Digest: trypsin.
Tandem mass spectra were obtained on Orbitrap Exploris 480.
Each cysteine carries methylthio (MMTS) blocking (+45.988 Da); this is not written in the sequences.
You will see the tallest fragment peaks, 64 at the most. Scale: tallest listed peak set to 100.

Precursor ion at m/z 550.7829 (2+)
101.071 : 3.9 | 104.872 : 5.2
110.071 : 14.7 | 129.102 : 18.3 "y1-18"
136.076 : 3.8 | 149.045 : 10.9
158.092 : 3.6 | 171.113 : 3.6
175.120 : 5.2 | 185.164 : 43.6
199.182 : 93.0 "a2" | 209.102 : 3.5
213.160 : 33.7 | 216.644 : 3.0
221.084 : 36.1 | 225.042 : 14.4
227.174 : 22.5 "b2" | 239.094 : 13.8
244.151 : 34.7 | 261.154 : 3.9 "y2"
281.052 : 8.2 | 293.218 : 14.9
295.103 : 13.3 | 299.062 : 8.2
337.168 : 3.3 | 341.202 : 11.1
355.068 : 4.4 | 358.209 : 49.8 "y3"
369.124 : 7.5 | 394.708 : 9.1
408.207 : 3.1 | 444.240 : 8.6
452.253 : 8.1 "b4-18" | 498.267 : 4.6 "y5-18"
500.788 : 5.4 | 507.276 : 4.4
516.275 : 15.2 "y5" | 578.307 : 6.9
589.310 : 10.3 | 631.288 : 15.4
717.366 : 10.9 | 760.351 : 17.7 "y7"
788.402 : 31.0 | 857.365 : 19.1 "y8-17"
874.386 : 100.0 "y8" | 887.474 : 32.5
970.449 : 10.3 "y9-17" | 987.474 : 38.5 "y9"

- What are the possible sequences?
  - ILNEDGTPNK: 99%